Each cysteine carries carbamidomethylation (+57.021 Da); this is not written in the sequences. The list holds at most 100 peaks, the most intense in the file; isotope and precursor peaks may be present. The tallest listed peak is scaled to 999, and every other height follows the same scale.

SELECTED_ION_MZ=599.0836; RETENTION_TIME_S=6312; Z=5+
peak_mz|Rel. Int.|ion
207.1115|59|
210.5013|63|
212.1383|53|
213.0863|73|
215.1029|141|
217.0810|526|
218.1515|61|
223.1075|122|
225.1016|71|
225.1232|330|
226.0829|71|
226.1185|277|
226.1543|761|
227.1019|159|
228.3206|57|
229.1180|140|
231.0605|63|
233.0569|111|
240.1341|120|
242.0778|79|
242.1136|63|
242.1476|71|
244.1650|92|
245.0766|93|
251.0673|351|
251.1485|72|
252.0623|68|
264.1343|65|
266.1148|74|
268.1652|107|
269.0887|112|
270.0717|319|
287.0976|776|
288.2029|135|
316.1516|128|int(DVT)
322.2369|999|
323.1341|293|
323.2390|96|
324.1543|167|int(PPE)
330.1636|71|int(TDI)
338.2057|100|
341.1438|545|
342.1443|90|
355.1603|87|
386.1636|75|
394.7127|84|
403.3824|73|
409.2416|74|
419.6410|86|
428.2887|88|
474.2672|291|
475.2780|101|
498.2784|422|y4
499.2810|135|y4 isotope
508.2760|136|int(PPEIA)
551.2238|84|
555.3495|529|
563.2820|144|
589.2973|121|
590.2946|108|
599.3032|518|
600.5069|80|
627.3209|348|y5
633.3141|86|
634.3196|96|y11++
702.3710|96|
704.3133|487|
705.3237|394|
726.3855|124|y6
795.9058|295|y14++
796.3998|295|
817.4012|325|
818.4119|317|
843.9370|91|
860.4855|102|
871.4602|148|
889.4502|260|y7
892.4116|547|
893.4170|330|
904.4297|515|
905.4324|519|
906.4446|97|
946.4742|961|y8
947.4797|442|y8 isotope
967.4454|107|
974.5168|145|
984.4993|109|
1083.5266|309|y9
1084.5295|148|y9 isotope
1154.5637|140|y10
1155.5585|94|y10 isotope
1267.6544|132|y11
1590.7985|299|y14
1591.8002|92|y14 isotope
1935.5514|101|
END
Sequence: NDVTDIADDGCPKPPEIAHGYVEHSVR 0.90
Modified residues: only the fixed ones
Theoretical neutral mass: 2990.3828 Da
Intensity explained: 24%
Bonds covered: 9 of 26
Source protein: Haptoglobin (HP, P00738)
Residues: 23-49
Neutral mass: 2990.382 Da

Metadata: The sample material stems from Homo sapiens. The sample: material: colon mucosa biopsy; clinical group: rheumatoid arthritis, gastrointestinal healthy; method: label-free LC-MS/MS, Q Exactive Plus, positive DDA. Fragmentation method: HCD.